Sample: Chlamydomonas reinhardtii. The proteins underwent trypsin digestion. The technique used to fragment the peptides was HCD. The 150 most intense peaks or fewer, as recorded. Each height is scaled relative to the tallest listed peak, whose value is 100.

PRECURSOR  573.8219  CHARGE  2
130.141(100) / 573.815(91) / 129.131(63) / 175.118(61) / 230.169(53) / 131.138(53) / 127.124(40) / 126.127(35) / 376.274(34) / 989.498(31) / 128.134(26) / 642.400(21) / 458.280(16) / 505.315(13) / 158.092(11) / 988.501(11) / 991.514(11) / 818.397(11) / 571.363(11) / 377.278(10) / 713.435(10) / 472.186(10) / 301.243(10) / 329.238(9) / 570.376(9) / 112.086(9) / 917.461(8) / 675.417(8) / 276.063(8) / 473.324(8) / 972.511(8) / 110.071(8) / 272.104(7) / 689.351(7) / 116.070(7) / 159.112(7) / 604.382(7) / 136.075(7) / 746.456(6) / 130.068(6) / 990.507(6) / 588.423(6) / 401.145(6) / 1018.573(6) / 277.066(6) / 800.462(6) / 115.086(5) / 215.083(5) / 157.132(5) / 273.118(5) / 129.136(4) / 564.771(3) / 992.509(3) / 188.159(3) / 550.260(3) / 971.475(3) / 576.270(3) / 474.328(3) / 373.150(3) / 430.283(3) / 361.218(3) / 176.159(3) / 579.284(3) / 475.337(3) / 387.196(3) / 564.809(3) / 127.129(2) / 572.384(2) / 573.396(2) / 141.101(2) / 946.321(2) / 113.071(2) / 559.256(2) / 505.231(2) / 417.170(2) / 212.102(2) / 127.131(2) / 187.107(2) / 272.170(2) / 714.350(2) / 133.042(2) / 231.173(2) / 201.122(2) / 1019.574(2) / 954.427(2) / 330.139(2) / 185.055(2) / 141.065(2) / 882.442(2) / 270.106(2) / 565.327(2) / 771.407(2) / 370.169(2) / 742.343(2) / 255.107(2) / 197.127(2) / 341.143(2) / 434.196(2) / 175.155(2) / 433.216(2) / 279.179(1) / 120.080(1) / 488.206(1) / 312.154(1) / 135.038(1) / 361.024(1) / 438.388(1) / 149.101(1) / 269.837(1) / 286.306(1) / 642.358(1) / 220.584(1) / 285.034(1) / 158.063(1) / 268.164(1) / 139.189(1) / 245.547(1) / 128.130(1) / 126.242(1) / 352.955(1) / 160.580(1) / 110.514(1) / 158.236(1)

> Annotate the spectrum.
175.118 = y1 +R; 434.196 = y4 +SGD; 505.231 = y5 +A; 576.270 = y6 +A; 689.351 = y7 +L; 818.397 = y8 +E; 329.238 = b1 +[TMT6plex]-V; 458.280 = b2 +E; 571.363 = b3 +L; 642.400 = b4 +A; 713.435 = b5 +A; 800.462 = b6 +S; 972.511 = b8 +GD; 158.092 = y1-NH3; 273.118 = y2-NH3; 330.139 = y3-NH3; 417.170 = y4-NH3; 488.206 = y5-NH3; 301.243 = a1; 430.283 = a2; 564.809 = parent-H2O++; 573.815 = parent++; 112.086 = Imm-R-NH3; 230.169 = intact tag; 126.127 = reporter; 127.124 = reporter; 127.129 = reporter; 127.131 = reporter; 128.130 = reporter; 128.134 = reporter; 129.131 = reporter; 129.136 = reporter; 130.141 = reporter; 131.138 = reporter; 231.173 = intact tag isotope

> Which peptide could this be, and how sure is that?
[TMT6plex]-VELAASGDR (prob. 99%)

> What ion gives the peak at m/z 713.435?
The m/z 713.435 peak is b5, meaning the first 5 residues (VELAA), charge 1+.

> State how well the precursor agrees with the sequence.
Against the calculated m/z of 573.8194, the error is +4.3 ppm.